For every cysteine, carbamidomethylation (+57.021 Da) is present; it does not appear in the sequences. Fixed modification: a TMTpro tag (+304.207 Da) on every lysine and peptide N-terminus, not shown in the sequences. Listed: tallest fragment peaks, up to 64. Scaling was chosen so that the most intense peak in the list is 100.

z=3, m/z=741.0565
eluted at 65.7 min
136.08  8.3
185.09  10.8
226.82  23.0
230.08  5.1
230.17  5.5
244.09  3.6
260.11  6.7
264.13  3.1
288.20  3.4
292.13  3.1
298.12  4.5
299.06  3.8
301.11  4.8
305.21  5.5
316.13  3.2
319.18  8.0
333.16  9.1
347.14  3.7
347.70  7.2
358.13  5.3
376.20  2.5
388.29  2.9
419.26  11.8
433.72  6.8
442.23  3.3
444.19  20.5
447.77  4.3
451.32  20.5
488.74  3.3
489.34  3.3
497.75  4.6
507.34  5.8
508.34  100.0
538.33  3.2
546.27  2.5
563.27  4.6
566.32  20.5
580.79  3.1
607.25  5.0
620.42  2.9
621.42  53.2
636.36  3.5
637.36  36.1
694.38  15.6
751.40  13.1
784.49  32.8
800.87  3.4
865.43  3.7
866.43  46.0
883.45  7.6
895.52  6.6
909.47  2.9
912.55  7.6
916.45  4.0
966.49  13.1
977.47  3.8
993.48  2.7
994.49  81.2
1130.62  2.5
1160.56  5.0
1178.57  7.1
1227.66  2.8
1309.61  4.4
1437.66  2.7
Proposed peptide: NFAGGDQPSMQYIGK
Confidence in the match: very high, 99%
Molecular formula: C86[13C]14H155N21[15N]4O29S
Precursor error: -0.8 ppm
Intensity explained: 82%
Observed mass: 2220.148 Da
Order taken from the database: none
Peaks accounted for: 136.08 is immonium Y | 185.09 is int(PS) | 230.08 is int(GGD) | 244.09 is int(DQ) | 260.11 is int(MQ) | 264.13 is int(QY-CO) | 292.13 is int(QY) | 298.12 is int(PSM-H2O) | 301.11 is int(GDQ) | 305.21 is tag ion | 316.13 is int(PSM) | 333.16 is int(FAGG) | 347.14 is int(SMQ) | 358.13 is int(GGDQ) | 419.26 is b(1) | 444.19 is int(QPSM) | 451.32 is y(1) | 508.34 is y(2) | 538.33 is a(2) | 566.32 is b(2) | 607.25 is int(PSMQY) | 621.42 is y(3) | 637.36 is b(3) | 694.38 is b(4) | 751.40 is b(5) | 784.49 is y(4) | 866.43 is b(6) | 895.52 is y(5)-NH3 | 912.55 is y(5) | 966.49 is a(7) | 977.47 is b(7)-NH3 | 994.49 is b(7) | 1130.62 is y(7) | 1160.56 is b(9)-H2O | 1178.57 is b(9) | 1227.66 is y(8) | 1309.61 is b(10) | 1437.66 is b(11)

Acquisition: The sample was digested using trypsin. Measurements were performed with Orbitrap Fusion Lumos as the instrument.